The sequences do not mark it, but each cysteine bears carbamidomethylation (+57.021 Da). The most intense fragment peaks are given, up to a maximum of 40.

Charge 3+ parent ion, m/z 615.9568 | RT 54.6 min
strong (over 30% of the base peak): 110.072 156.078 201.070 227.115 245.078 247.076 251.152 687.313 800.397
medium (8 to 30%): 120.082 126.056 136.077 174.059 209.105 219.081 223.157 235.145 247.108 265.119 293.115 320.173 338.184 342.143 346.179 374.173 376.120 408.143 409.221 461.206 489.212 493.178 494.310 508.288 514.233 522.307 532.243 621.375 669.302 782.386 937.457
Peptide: MDEYVASLHLPTFDAH [99%]
PTMs: none; Molecular formula: C83H120N20O26S; Monoisotopic mass: 1844.8403 Da; Error: +4.5 ppm; Share of listed intensity explained: 81%; Bonds covered: 9 of 15; Precursor neutral mass: 1844.849 Da; Residues the ladder does not order: M1-D2, Y4-L8, P11-T12
Peak assignments: {"y1": 156.08, "y2": 227.12, "y3": 342.14, "y4": 489.21, "y6": 687.31, "y7": 800.40, "y8": 937.46, "b2": 247.08, "b3": 376.12, "y2-18": 209.11, "y6-18": 669.30, "y7-18": 782.39, "a2": 219.08, "int. LH-28": 223.16, "int. DE": 245.08, "int. LH": 251.15, "int. EY-28": 265.12, "int. EY": 293.12, "int. SLH-18": 320.17, "int. SLH": 338.18, "int. PTF": 346.18, "int. DEY": 408.14, "int. ASLH": 409.22, "int. PTFD": 461.21, "int. PTFDA": 532.24, "immonium H": 110.07, "immonium F": 120.08, "immonium Y": 136.08}

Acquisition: Species sampled: Homo sapiens. For these spectra the fragmentation method was HCD.